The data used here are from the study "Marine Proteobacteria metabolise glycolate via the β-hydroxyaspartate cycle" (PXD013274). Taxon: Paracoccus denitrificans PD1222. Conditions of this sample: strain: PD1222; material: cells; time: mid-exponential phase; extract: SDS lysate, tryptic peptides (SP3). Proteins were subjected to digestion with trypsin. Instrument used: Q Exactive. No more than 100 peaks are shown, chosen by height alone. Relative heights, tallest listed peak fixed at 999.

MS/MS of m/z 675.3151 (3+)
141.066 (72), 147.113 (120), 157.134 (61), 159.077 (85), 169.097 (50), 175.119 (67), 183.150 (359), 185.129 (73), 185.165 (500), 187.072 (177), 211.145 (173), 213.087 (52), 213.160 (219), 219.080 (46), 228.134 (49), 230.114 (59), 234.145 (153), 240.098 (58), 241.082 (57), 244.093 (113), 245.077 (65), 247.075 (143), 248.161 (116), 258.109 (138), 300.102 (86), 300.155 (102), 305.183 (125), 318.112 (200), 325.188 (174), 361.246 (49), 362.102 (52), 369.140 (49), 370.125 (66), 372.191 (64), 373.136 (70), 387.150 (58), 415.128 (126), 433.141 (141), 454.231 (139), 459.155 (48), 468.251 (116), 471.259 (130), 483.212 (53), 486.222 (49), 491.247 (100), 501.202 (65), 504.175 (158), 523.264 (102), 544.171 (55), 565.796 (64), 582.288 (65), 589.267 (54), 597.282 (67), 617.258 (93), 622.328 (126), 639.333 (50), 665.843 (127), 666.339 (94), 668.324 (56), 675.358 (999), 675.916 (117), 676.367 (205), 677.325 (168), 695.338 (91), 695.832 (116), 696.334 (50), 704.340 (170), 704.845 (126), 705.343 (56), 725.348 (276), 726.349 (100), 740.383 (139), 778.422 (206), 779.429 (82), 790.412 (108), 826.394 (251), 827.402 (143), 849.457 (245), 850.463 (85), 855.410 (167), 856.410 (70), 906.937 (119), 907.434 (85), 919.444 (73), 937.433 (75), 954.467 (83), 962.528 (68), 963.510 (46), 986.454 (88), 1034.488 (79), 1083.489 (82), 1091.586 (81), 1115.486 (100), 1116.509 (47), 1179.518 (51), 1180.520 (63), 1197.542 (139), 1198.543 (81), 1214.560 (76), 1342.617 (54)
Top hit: ADMDALPINEQTGAEYASK (confidence 99%)
Modified residues: none
Backbone bonds with an ion: 16 of 18
From protein: Amidohydrolase (Pden_0610, A1AZM8)
Organism: Paracoccus denitrificans
Order not fixed by the main ion series: A1-D2, P7-I8
Fragment ions: y7 at 725.348 | y8 at 826.394 | b3 at 318.112 | b2 at 187.072 | int(PIN) at 325.188 | y13^2 at 704.340 | b5 at 504.175 | y2 at 234.145 | y8 iso1 at 827.402 | b4 at 433.141 | int(PINE) at 454.231 | y11 at 1197.542 | int(GAE) at 258.109 | b4-H2O at 415.128 | y13^2 iso1 at 704.845 | y3 at 305.183 | y1 at 147.113 | y4 at 468.251 | y13-NH3^2 at 695.832 | int(DAL) at 300.155 | y7 iso1 at 726.349 | b6 at 617.258 | y13-H2O^2 at 695.338 | b3-H2O at 300.102 | a2 at 159.077 | y9 at 954.467 | y10 at 1083.489 | y11 iso1 at 1198.543 | y9-NH3 at 937.433 | y17^2 at 919.444 | y5 at 597.282 | int(PINEQ) at 582.288 | b11-H2O at 1180.520 | int(TGA) at 230.114 | int(GAE-H2O) at 240.098 | y6 at 668.324 | y13^2 iso2 at 705.343 | a6 at 589.267 | int(DMD) at 362.102 | y11-H2O at 1179.518 | y13-NH3^2 iso1 at 696.334